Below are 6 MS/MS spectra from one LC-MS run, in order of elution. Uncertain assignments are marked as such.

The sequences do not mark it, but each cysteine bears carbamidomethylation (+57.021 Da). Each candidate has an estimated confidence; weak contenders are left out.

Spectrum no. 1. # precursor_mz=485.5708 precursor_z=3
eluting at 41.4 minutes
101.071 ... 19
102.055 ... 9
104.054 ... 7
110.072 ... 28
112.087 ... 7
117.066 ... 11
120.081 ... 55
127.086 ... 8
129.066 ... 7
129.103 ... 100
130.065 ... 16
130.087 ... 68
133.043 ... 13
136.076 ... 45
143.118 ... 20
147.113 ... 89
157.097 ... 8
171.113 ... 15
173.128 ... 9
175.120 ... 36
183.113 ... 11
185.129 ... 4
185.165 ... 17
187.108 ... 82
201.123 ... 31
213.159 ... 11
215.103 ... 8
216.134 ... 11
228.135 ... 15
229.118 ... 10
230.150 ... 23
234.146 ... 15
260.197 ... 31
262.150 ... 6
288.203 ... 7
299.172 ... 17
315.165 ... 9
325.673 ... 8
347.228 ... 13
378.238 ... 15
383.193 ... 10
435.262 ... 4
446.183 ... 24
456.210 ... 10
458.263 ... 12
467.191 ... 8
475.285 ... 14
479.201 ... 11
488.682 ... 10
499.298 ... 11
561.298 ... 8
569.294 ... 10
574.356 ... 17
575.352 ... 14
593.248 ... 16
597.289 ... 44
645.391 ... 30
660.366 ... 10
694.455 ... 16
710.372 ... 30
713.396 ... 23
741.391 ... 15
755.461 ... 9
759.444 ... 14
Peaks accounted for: 101.07 = imm. Q, 129.10 = y1-18, 130.09 = y1-17, 133.04 = imm. C(cam), 147.11 = y1, 216.13 = y2-18, 234.15 = y2, 299.17 = AVQ internal, 347.23 = y3, 458.26 = y4-17, 475.29 = y4, 574.36 = y5, 645.39 = y6
Best match: TTCSCSLAVQLSK
Reliability: secure, 99%
Error: +0.0 ppm | From protein: ATPase GET3 (GET3, O43681) | Stretches of unproven order: T1-L7

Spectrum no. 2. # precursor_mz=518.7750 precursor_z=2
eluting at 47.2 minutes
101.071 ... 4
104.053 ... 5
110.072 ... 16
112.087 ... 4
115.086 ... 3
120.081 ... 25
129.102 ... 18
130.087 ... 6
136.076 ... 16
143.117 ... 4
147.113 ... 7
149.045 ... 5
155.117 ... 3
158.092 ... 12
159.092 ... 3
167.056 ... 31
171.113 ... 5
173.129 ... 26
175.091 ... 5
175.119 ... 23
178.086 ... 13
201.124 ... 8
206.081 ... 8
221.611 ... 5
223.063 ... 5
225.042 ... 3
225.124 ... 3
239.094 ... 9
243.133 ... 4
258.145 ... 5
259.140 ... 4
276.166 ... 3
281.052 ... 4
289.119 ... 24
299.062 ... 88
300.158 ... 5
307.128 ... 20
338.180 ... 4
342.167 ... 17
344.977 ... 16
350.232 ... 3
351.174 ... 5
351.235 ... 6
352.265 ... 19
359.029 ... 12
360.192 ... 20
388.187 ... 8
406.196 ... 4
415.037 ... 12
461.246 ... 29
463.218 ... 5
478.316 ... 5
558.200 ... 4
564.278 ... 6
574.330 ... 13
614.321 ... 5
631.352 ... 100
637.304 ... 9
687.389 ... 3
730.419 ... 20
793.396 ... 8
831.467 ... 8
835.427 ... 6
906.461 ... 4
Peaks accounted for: 101.07 = imm. Q, 112.09 = imm. R-17, 136.08 = imm. Y, 158.09 = y1-17, 175.12 = y1, 178.09 = a1, 206.08 = b1, 258.15 = TVG internal, 259.14 = y2-17, 276.17 = y2, 289.12 = b2-18, 307.13 = b2, 388.19 = b3-18, 406.20 = b3, 461.25 = y4, 463.22 = b4, 574.33 = y5, 614.32 = y6-17, 631.35 = y6, 730.42 = y7, 831.47 = y8
Best match: (+42.01)-YTVGLGQTR
Reliability: secure, 99%
Error: +0.5 ppm | From protein: Hydroxymethylglutaryl-CoA synthase, mitochondrial (HMGCS2, P54868) | Stretches of unproven order: G6-Q7

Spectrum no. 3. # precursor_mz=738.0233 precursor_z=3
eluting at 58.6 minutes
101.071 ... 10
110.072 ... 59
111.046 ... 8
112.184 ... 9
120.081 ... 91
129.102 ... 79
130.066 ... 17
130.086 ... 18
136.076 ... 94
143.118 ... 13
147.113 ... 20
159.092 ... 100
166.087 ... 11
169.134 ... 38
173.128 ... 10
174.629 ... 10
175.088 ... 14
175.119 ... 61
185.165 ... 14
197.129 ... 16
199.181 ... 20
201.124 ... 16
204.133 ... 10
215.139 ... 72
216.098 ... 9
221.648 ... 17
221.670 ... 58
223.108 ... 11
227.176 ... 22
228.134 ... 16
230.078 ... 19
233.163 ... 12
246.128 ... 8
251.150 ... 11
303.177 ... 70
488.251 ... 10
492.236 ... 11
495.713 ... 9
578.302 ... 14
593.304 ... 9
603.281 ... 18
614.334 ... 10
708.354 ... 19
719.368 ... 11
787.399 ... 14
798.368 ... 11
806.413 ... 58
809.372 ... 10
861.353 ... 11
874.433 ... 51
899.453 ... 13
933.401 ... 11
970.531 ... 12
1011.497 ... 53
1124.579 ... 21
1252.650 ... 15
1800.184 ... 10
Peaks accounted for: 101.07 = imm. Q, 110.07 = imm. H, 136.08 = imm. Y, 159.09 = imm. W, 169.13 = PV-28 internal, 175.12 = y1, 197.13 = PV internal, 230.08 = b2, 251.15 = LH internal, 303.18 = y2, 488.25 = QPVY internal, 603.28 = y5, 708.35 = y12^2, 787.40 = y7, 806.41 = y14^2, 874.43 = y8, 1011.50 = y9, 1124.58 = y10, 1252.65 = y11
Best match: NN(+0.98)WGQPVYQLHSAIGQDQR
Reliability: favoured, 65%
Alternative assignments: N(+0.98)NWGQPVYQLHSAIGQDQR, outside chance, 25%; NNWGQ(+0.98)PVYQLHSAIGQDQR, outside chance, 5%
The fragments leave the site open.
From protein: APOBEC1 complementation factor (A1CF, Q9NQ94)

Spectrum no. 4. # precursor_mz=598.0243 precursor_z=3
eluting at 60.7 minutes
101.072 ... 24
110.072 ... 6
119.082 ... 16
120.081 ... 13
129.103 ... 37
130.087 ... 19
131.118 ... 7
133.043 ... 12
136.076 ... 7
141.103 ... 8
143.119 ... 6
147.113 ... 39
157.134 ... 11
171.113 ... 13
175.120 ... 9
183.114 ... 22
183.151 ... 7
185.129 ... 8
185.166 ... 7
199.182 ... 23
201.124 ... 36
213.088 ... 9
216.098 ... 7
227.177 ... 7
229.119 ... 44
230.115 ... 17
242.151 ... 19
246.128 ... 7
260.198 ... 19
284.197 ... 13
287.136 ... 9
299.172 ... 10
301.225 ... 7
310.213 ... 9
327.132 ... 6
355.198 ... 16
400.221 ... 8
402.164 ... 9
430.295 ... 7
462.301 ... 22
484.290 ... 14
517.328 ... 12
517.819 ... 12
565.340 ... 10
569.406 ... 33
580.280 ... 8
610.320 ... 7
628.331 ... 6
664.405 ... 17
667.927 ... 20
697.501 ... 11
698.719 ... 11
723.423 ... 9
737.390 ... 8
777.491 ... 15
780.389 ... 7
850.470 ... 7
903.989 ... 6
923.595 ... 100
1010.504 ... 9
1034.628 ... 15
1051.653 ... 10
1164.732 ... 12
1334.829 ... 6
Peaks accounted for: 101.07 = imm. Q, 129.10 = y1-18, 130.09 = y1-17, 143.12 = GL-28 internal, 147.11 = y1, 171.11 = GL internal, 199.18 = LL-28 internal, 201.12 = a2, 227.18 = LL internal, 229.12 = b2, 230.12 = TQ internal, 242.15 = LQ internal, 260.20 = y2, 284.20 = GLL internal, 287.14 = TQG internal, 299.17 = QGL internal, 310.21 = PIV internal, 355.20 = PEK internal, 400.22 = TQGL internal, 402.16 = DTQG internal, 462.30 = y8^2, 517.33 = y9-18^2, 517.82 = y9-17^2, 565.34 = PEKPI internal, 569.41 = y5, 610.32 = b6-18, 628.33 = b6, 664.41 = PEKPIV internal, 667.93 = y12^2, 697.50 = y6, 923.60 = y8, 1034.63 = y9-17, 1051.65 = y9, 1164.73 = y10
Best match: LDTQGLLQPEKPIVLK
Reliability: secure, 99%
Error: +0.3 ppm | From protein: Cytochrome P450 3A5 (CYP3A5, P20815) | Stretches of unproven order: L1-D2, T3-Q4, G5-L6, P9-E10, P12-V14

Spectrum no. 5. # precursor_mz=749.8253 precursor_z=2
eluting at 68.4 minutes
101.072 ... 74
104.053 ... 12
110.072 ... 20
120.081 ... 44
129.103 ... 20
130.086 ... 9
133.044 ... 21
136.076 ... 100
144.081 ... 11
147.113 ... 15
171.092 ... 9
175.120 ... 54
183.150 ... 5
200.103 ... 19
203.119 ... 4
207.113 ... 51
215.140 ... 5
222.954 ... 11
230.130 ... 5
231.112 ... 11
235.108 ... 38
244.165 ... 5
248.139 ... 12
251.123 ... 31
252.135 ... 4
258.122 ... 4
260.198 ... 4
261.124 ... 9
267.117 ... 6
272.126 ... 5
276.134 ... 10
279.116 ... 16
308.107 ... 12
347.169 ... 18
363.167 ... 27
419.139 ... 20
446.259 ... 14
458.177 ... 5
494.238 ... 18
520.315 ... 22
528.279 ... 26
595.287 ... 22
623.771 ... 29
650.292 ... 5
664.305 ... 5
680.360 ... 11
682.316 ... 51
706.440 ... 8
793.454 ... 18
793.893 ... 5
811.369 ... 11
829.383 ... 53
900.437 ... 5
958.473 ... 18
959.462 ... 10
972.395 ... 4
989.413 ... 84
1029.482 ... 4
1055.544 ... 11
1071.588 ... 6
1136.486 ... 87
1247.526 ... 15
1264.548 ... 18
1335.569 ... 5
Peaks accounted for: 101.07 = imm. Q, 120.08 = imm. F, 133.04 = imm. C(cam), 136.08 = imm. Y, 175.12 = y1, 200.10 = AQ internal, 207.11 = a2, 235.11 = b2, 248.14 = QF-28 internal, 276.13 = QF internal, 308.11 = FC internal, 347.17 = y3, 363.17 = b3, 494.24 = y4, 595.29 = y5, 623.77 = y10-18^2, 664.31 = y6-18, 682.32 = y6, 811.37 = y7-18, 829.38 = y7, 972.40 = y8-17, 989.41 = y8, 1136.49 = y9, 1247.53 = y10-17, 1264.55 = y10, 1335.57 = y11
Best match: YAQFCFSTFGDR
Reliability: secure, 99%
Error: +0.9 ppm | From protein: Cytosolic beta-glucosidase (GBA3, Q9H227) | Stretches of unproven order: G10-D11

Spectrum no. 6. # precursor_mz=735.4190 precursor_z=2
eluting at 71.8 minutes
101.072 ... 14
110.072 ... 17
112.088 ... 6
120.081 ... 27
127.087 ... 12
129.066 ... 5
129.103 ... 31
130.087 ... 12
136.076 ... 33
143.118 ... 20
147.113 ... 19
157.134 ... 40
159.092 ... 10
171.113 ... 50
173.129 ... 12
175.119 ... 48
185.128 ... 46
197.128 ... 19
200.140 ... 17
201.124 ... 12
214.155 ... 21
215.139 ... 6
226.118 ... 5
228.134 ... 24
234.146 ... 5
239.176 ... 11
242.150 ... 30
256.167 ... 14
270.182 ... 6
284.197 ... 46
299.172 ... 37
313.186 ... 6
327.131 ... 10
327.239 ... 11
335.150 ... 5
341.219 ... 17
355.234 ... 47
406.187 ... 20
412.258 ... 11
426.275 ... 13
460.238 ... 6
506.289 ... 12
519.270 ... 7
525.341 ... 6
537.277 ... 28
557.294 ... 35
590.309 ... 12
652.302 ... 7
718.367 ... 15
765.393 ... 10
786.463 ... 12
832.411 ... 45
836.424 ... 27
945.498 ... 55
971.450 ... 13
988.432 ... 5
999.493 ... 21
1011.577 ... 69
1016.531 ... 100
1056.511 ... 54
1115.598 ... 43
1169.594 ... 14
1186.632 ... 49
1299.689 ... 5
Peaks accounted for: 101.07 = imm. Q, 112.09 = imm. R-17, 143.12 = a2, 157.13 = AI-28 internal, 171.11 = b2, 175.12 = y1, 185.13 = AI internal, 200.14 = IN-28 internal, 228.13 = IN internal, 242.15 = AVA internal, 256.17 = AIA internal, 284.20 = b3, 299.17 = AIN internal, 313.19 = QAI internal, 327.24 = a4, 335.15 = y2, 355.23 = b4, 406.19 = y3, 519.27 = y4, 525.34 = b6, 590.31 = y5, 718.37 = y6, 832.41 = y7, 945.50 = y8, 1016.53 = y9, 1115.60 = y10, 1186.63 = y11
Best match: VAIAVAINQAIACR
Reliability: secure, 99%
Error: +3.4 ppm | From protein: Urocanate hydratase (UROC1, Q96N76) | Stretches of unproven order: V1-A2

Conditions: Species sampled: Homo sapiens. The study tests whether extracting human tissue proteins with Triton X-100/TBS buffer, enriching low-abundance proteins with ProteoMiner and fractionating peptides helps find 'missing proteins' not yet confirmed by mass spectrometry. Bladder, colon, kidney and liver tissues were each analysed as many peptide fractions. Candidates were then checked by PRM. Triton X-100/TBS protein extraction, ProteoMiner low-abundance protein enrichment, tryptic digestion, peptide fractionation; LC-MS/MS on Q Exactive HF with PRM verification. The sample: material: liver tissue; method: LC-MS/MS, Q Exactive HF. Digest: trypsin. Tandem mass spectra were obtained by HCD.